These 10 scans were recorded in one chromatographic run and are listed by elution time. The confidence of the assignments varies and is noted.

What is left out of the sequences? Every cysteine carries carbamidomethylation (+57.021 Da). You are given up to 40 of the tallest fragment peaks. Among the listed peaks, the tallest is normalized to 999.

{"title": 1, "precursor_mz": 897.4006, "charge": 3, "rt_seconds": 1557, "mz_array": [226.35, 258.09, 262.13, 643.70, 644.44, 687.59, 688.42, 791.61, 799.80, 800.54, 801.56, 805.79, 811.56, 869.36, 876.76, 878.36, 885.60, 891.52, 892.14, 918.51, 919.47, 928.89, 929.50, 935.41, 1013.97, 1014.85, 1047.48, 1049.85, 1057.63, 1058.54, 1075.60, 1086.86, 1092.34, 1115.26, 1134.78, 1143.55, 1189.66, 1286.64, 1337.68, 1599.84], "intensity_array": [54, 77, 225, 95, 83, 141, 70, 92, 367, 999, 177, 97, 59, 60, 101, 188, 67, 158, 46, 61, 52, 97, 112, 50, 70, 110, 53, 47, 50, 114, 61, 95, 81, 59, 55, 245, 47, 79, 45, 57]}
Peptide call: AGEM(ox)GGGSGNTGVPGASPAAEGNKNQDSR at M+1 (65%) / AGEM(ox)GGGSGN(deam)TGVPGASPAAEGNKNQDSR (10%)
Matched peaks for the leading candidate: 799.80 (y16^2+), 262.13 (y2), 878.36 (y18^2+), 891.52 (parent-H2O^3+), 687.59 (y13^2+), 928.89 (y19^2+), 643.70 (y12^2+), 1286.64 (y12), 258.09 (b3), 1013.97 (y21^2+), 918.51 (y8), 811.56 (y26^3+), 1047.48 (y9), 935.41 (b11), 1057.63 (y22^2+), 1189.66 (y11)

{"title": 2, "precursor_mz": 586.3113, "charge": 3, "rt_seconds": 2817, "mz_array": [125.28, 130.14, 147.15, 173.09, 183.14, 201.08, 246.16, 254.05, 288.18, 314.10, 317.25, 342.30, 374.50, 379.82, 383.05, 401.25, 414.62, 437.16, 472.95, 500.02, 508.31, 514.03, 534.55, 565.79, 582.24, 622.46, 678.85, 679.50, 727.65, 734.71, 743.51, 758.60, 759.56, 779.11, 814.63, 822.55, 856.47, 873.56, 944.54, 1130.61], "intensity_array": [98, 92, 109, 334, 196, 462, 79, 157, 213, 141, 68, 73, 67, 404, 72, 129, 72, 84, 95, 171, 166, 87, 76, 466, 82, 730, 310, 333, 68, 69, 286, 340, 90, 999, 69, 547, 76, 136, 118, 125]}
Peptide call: LSAELLDAAN(deam)NRGNAVK (85%) / LSAELLDAANNRGN(deam)AVK (10%)
Mass error: +0.3 ppm
Matched peaks for the leading candidate: 779.11 (y15^2+), 622.46 (y12^2+), 822.55 (y16^2+), 565.79 (y11^2+), 201.08 (b2), 379.82 (y7^2+), 758.60 (y7), 173.09 (a2), 678.85 (y13^2+), 743.51 (y14^2+), 183.14 (b2-H2O), 500.02 (y10-NH3^2+ or b10^2+), 508.31 (y10^2+), 873.56 (y8), 401.25 (b4), 1130.61 (y11), 944.54 (y9), 147.15 (y1), 472.95 (y9^2+), 130.14 (y1-NH3), 759.56 (y7 isotope), 437.16 (y8^2+), 246.16 (y2), 856.47 (y8-NH3), 317.25 (y3)

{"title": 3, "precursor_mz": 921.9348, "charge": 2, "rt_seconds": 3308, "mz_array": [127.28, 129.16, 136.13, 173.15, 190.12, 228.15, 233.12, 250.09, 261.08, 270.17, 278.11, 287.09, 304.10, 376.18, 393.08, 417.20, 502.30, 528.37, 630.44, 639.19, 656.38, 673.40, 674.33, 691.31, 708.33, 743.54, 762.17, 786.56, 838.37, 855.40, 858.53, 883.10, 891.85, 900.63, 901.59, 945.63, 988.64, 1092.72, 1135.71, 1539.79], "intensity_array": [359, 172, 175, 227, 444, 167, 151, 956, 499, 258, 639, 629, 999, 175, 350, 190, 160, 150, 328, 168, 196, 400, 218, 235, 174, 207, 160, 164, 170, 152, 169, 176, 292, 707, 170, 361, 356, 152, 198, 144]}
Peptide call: unidentified

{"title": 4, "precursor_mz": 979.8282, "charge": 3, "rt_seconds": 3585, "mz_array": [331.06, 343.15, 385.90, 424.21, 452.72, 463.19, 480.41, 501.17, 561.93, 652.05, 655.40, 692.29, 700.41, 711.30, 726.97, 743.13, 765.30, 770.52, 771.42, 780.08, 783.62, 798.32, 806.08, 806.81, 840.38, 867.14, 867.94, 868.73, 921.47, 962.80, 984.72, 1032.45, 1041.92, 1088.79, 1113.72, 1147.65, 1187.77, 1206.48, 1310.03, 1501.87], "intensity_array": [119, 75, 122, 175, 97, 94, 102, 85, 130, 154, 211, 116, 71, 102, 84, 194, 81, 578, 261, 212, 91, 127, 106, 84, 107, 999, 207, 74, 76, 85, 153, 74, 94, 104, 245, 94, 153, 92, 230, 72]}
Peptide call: SQGPN(deam)HQGPVTTPPTGAPVETLPENIAAR (50%) / SQ(deam)GPNHQGPVTTPPTGAPVETLPENIAAR (15%) / SQGPNHQ(deam)GPVTTPPTGAPVETLPENIAAR (15%)
Matched peaks for the leading candidate: 867.14 (y17^2+), 770.52 (y7), 771.42 (y7 isotope), 1113.72 (y10), 1310.03 (y12), 655.40 (y6-H2O or y12^2+), 652.05 (b13^2+), 984.72 (y9), 1187.77 (b12-H2O), 385.90 (y7^2+), 806.08 (b17-H2O^2+), 452.72 (b9^2+), 700.41 (b14^2+)

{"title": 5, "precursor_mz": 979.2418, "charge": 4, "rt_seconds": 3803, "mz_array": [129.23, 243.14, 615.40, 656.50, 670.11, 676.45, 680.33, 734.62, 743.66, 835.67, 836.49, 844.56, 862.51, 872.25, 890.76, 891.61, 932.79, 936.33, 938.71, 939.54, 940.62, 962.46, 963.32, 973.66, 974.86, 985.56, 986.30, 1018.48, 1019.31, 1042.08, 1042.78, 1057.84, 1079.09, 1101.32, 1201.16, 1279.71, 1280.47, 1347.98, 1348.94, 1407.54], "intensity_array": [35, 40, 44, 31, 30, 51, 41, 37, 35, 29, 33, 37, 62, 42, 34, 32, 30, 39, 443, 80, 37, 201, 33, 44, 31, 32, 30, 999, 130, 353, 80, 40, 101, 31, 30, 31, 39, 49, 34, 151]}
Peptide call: IEGESFQAPAAPSAGTSIAEKEAPN(deam)TEYKPLLPNQTR (55%) / IEGESFQAPAAPSAGTSIAEKEAPNTEYKPLLPN(deam)QTR (10%)
Matched peaks for the leading candidate: 1018.48 (y29^3+), 938.71 (y8), 1042.08 (y30^3+), 962.46 (y27^3+), 1407.54 (y26^2+), 939.54 (y8 isotope), 862.51 (b8), 615.40 (y5), 872.25 (y15^2+), 243.14 (b2), 844.56 (b8-H2O), 836.49 (y14^2+), 1279.71 (y23^2+)

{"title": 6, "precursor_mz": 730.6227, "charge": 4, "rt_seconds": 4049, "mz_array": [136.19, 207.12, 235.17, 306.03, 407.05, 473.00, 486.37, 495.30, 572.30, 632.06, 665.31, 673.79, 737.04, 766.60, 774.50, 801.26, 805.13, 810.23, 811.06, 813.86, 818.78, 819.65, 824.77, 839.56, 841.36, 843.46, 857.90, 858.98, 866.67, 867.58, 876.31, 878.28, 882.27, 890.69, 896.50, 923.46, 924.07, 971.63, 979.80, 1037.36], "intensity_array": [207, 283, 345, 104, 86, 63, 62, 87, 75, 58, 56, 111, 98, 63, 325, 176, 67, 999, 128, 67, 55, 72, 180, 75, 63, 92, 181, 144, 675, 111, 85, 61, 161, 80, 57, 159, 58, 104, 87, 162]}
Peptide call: no reliable match

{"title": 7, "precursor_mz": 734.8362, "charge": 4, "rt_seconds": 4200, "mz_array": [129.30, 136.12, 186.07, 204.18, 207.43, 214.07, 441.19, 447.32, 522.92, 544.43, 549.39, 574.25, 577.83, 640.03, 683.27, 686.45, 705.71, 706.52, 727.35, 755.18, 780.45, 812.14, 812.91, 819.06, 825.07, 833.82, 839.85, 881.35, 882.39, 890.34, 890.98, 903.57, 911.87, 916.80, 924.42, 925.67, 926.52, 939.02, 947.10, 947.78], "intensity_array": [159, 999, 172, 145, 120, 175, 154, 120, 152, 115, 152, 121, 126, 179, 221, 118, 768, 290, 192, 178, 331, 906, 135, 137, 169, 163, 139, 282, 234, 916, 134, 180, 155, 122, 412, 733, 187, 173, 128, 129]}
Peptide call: none found

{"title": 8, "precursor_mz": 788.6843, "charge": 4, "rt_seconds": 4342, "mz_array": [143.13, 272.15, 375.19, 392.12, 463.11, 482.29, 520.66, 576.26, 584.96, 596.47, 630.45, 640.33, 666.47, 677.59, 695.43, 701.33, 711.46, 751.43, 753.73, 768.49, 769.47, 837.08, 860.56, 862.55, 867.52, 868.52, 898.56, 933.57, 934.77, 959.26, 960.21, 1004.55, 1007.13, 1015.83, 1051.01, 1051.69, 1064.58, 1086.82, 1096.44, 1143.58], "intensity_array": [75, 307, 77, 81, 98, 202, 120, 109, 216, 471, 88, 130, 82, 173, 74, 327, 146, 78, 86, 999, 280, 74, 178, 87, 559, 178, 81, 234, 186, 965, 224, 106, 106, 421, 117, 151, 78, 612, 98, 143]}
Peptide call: AASGTKPN(deam)ALQQPLKPSPELAAIVGDNPLPR (50%) / AASGTKPNALQ(deam)QPLKPSPELAAIVGDNPLPR (15%) / AASGTKPNALQQ(deam)PLKPSPELAAIVGDNPLPR (10%)
Matched peaks for the leading candidate: 768.49 (y7), 959.26 (b19^2+), 1086.82 (b22^2+), 867.52 (y8), 596.47 (y5), 1015.83 (b20^2+), 701.33 (b21^3+), 272.15 (y2), 769.47 (y7 isotope), 584.96 (b12^2+), 482.29 (y4), 868.52 (y8 isotope), 677.59 (b20^3+), 1051.69 (y10), 711.46 (y6), 1143.58 (b23^2+), 1051.01 (b21^2+), 751.43 (y7-NH3), 143.13 (b2), 837.08 (b17-H2O^2+)

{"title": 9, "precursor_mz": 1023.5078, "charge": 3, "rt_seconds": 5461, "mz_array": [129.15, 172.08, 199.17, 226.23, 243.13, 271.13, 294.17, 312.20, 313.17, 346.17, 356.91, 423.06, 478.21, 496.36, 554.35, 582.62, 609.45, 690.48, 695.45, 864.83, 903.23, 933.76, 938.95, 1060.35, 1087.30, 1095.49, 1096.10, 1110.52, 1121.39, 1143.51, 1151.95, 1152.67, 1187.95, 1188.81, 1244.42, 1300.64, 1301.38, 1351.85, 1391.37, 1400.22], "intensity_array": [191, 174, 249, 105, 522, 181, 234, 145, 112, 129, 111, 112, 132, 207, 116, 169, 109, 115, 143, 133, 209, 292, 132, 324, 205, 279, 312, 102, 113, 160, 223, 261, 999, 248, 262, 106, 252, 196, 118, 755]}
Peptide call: GGGVPTLIAIAQDASGNAHDLGLSYASAN(deam)GGGR (80%)
Matched peaks: 1187.95 (y25^2+), 243.13 (a4), 1060.35 (y22^2+), 933.76 (y29^3+), 1095.49 (y23^2+), 1244.42 (y26^2+), 1151.95 (y24^2+), 903.23 (y19^2+), 271.13 (b4), 172.08 (b3), 695.45 (b8), 346.17 (y4), 554.35 (a7 or y17^3+), 690.48 (y8), 1300.64 (y27^2+), 1110.52 (y12)

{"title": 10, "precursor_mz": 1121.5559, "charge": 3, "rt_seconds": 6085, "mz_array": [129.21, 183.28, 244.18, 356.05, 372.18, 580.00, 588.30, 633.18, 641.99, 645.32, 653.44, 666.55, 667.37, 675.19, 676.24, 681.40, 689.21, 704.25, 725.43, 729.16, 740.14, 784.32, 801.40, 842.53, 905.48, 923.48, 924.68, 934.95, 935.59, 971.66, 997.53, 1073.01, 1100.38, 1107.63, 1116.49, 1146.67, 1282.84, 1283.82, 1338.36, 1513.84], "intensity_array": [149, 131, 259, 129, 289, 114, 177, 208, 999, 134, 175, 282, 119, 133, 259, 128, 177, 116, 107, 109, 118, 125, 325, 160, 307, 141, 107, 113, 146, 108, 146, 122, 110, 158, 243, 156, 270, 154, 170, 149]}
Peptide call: (carb)-MYIHTSFPNNTFALGLDDPGTILWQDKPK (35%)
Matched peaks: 641.99 (y11^2+), 801.40 (y6), 905.48 (b7-H2O), 372.18 (y3), 1282.84 (y11), 244.18 (y2), 1116.49 (b9-H2O), 588.30 (b4), 689.21 (b5), 1283.82 (y11 isotope), 129.21 (y1-H2O), 923.48 (b7), 675.19 (b11^2+), 784.32 (b13^2+ or y6-NH3), 1073.01 (b28^3+), 971.66 (y26^3+), 924.68 (b7 isotope)

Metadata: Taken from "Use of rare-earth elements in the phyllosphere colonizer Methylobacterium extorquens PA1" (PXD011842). The sample material stems from Methylorubrum extorquens PA1. The sample: strain: PA1; material: bacterial cells. Cleavage enzyme: trypsin. MS/MS on Orbitrap Fusion, fragmentation by HCD. MS2 resolution: low (0.5 m/z tolerance).